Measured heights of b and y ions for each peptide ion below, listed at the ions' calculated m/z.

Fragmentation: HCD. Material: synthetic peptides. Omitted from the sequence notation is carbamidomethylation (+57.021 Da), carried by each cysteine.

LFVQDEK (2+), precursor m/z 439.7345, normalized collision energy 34
147.113/22 [y1]
261.160/39 [b2]
276.155/46 [y2]
360.228/1 [b3]
391.182/54 [y3]
519.241/31 [y4]
618.309/100 [y5]
765.378/68 [y6]

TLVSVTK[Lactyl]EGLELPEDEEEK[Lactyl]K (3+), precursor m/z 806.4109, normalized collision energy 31
147.113/9 [y1]
215.139/45 [b2]
314.207/11 [b3]
347.229/13 [y2]
401.239/6 [b4]
465.761/1 [b8^2]
476.271/8 [y3]
489.717/1 [y7^2]
494.271/4 [b9^2]
500.308/5 [b5]
538.243/65 [y8^2]
550.814/1 [b10^2]
594.785/8 [y9^2]
601.356/6 [b6]
605.314/7 [y4]
615.335/1 [b11^2]
659.306/1 [y10^2]
671.877/1 [b12^2]
715.849/1 [y11^2]
720.403/1 [b13^2]
734.357/9 [y5]
784.924/1 [b14^2]
801.472/1 [b7]
849.384/17 [y6]
930.514/2 [b8]
978.426/12 [y7]
987.536/11 [b9]
1075.479/100 [y8]
1100.620/3 [b10]
1158.589/1 [y19^2]
1188.563/14 [y9]
1229.662/5 [b11]
1317.606/5 [y10]
1342.746/1 [b12]
1430.690/1 [y11]
1487.711/4 [y12]
1616.754/2 [y13]

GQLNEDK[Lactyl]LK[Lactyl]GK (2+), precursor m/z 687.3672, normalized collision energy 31
147.113/24 [y1]
186.087/100 [b2]
204.134/44 [y2]
299.171/14 [b3]
404.250/27 [y3]
413.214/4 [b4]
517.334/16 [y4]
538.285/4 [y8^2]
542.257/3 [b5]
594.827/1 [y9^2]
614.314/1 [b10^2]
657.284/1 [b6]
717.451/12 [y5]
832.477/18 [y6]
857.400/1 [b7]
961.520/20 [y7]
970.484/6 [b8]
1075.563/39 [y8]
1170.600/1 [b9]
1188.647/16 [y9]

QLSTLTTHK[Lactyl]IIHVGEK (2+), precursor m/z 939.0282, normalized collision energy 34
147.113/7 [y1]
242.150/16 [b2]
329.182/2 [b3]
569.304/58 [y5]
682.388/72 [y6]
795.472/72 [y7]
995.588/100 [y8]

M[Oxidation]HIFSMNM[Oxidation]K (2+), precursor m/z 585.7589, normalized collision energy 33
147.113/19 [y1]
285.102/100 [b2]
294.148/14 [y2]
398.186/51 [b3]
408.191/13 [y3]
512.241/17 [y8^2]
539.232/7 [y4]
545.254/24 [b4]
626.264/22 [y5]
632.286/9 [b5]
763.327/8 [b6]
773.332/45 [y6]
877.370/8 [b7]
886.416/22 [y7]

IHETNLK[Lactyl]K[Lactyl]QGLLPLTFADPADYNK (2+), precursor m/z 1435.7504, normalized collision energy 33
147.113/2 [y1]
251.150/20 [b2]
261.156/9 [y2]
380.193/19 [b3]
424.219/15 [y3]
481.241/5 [b4]
539.246/10 [y4]
595.283/13 [b5]
610.283/2 [y5]
707.336/100 [y6]
822.363/11 [y7]
893.400/7 [y8]
908.484/28 [b7]
1040.468/8 [y9]
1108.600/22 [b8]
1141.516/8 [y10]
1236.658/17 [b9]
1293.680/12 [b10]
1351.653/28 [y12]
1362.698/2 [b23^2]
1406.764/20 [b11]
1464.737/7 [y13]
1519.848/17 [b12]
1634.842/5 [y15]